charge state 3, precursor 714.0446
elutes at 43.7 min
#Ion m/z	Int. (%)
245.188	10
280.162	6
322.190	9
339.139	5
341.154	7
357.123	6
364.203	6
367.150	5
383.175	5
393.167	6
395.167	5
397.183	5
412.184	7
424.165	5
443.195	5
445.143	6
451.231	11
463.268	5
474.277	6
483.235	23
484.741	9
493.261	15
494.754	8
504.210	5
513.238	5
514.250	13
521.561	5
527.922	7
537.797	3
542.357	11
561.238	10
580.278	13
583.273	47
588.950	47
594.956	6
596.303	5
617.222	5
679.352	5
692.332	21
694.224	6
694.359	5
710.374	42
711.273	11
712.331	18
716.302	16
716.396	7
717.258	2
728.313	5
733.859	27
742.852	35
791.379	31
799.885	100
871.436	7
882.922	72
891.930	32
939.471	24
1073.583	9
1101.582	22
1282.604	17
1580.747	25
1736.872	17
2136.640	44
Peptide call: HAIEEYKPQDATTNPSLIL (0.99)
Calculated mass: 2139.0848 Da
Precursor mass error: +12.7 ppm
Matched intensity: 49%
Bonds covered: 11 of 18
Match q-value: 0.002
Measured neutral mass: 2139.112 Da
Marked peaks:
y2	245.188
b3	322.190
internal PQDA	412.184
b4	451.231
b8^2	484.741
internal PQDAT	513.238
y5	542.357
b5	580.278
b12^2	692.332
b13-18^2	733.859
b13^2	742.852
b14-17^2	791.379
b14^2	799.885
b7	871.436
b16-18^2	882.922
b16^2	891.930
b17-18^2	939.471
b11	1282.604
b14-18	1580.747

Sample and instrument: The sample was sourced from Camelus dromedarius. Seasonal peptidomics of the dromedary camel supraoptic nucleus, part of a study linking hypothalamo-neurohypophyseal system adaptation to summer dehydration. Tissue extracts from summer (n=3) and winter (n=4) animals were pooled by season, fractionated by HPLC, and peptide-containing fractions were characterized by LC-MS/MS for qualitative comparison. No protease step here; the peptides were measured undigested. The mass spectrometer used for acquisition was impact HD.